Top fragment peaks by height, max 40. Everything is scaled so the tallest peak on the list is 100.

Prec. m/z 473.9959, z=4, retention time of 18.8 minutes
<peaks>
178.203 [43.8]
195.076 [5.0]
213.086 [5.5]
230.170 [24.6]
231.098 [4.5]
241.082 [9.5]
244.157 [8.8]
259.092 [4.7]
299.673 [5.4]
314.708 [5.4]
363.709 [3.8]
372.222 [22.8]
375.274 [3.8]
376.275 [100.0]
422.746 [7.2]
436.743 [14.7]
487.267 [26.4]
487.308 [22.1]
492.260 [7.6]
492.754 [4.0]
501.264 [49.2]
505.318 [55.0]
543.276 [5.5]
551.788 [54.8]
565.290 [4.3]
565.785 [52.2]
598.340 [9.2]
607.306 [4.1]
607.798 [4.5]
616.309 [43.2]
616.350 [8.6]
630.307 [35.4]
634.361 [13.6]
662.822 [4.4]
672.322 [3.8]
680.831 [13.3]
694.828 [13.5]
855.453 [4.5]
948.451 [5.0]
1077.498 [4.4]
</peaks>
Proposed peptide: NK(tmt)RDEEEEEEK(tmt) 0.99
Error: +0.8 ppm | Share of listed intensity explained: 65% | Bond coverage: 8 of 10 | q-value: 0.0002 | From protein: Calnexin (Canx, P35564) | Organism: Mus musculus
Assigned peaks:
| m/z | ion |
|---|---|
| 376.275 | y1 |
| 505.318 | y2 |
| 565.785 | b7^2+ |
| 501.264 | b6^2+ |
| 630.307 | b8^2+ |
| 230.170 | tag ion |
| 372.222 | b4^2+ |
| 487.308 | y2-H2O |
| 436.743 | b5^2+ |
| 634.361 | y3 |
| 694.828 | b9^2+ |
| 241.082 | internal EE-H2O |
| 244.157 | y2-H2O^2+ |
| 616.350 | y3-H2O |
| 492.260 | b6-H2O^2+ |
| 314.708 | b3^2+ |
| 259.092 | internal EE |
| 231.098 | internal EE-CO |
| 855.453 | b5-NH3 |
| 492.754 | b6-NH3^2+ |
| 363.709 | b4-NH3^2+ |

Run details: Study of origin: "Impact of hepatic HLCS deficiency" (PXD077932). The sample was taken from Mus musculus. Experimental condition: run type: fraction series; material: liver; genotype: Hlcs floxed; time: 24 h fasted; tmt mix: eGFP-injected control and iCre-injected Hlcs liver knockout; fraction: 18. Peptides were generated by digestion with trypsin. Peptides were fragmented with HCD and the spectra were recorded on Orbitrap Fusion Lumos.